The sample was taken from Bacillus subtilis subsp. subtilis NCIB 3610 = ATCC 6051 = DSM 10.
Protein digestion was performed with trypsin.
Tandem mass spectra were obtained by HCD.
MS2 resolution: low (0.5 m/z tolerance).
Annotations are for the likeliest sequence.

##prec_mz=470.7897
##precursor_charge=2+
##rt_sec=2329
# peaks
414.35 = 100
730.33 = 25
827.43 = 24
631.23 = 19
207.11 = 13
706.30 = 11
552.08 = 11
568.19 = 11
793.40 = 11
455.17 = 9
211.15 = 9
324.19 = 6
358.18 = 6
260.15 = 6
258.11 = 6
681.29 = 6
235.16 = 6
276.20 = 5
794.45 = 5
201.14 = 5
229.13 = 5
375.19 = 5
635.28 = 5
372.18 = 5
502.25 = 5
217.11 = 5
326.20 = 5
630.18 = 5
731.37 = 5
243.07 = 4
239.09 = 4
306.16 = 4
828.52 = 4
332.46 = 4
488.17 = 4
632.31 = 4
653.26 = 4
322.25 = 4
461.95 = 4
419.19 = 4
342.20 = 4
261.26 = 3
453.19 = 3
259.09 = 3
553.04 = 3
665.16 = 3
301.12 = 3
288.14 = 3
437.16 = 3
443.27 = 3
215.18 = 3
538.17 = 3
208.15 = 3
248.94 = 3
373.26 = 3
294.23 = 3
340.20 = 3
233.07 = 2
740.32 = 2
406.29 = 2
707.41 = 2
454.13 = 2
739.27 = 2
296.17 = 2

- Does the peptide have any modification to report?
  None.

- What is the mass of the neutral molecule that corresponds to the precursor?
  939.565 Da, where the mass equals 2 times (m/z − 1.00728).

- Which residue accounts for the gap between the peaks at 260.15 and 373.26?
  Peak-to-peak difference 113.11; matches leucine or isoleucine (L/I), residue mass 113.08.

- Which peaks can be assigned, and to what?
  260.15 is y2; 373.26 is y3; 502.25 is y4; 631.23 is y5; 730.33 is y6; 827.43 is y7; 414.35 is y7++; 211.15 is b2; 568.19 is b5; 681.29 is b6; 632.31 is y5 isotope; 731.37 is y6 isotope; 828.52 is y7 isotope

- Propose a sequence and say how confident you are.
  LPVEEIIK - firm

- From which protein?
  Uncharacterized protein YtfP (ytfP, Q795R8), residues 56 to 63.

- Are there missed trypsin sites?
  None were missed.